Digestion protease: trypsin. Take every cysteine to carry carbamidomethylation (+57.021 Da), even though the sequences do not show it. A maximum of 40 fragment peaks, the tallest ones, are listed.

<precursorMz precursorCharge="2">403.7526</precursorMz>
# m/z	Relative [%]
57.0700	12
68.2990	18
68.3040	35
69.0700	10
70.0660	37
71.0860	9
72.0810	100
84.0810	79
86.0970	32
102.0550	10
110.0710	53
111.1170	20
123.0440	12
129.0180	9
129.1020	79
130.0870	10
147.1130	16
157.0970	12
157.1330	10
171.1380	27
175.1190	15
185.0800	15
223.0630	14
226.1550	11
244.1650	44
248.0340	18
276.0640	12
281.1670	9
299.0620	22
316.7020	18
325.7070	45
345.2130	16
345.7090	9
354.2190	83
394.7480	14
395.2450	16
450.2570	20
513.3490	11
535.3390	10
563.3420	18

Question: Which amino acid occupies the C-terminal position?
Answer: Lysine [K].

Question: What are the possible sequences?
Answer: VGHRLPK
Reliability: 0.99

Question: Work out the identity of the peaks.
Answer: 70.0660 -> imm(P); 72.0810 -> imm(V); 84.0810 -> imm(K-NH3); 86.0970 -> imm(L/I); 110.0710 -> imm(H); 129.1020 -> a2; 130.0870 -> y1-NH3; 147.1130 -> y1; 157.0970 -> b2; 226.1550 -> y2-H2O; 244.1650 -> y2; 325.7070 -> y5^2; 345.7090 -> y6-NH3^2; 354.2190 -> y6^2; 394.7480 -> parent-H2O^2; 395.2450 -> parent-NH3^2; 450.2570 -> b4; 513.3490 -> y4; 563.3420 -> b5

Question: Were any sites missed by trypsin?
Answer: 1, namely after R4.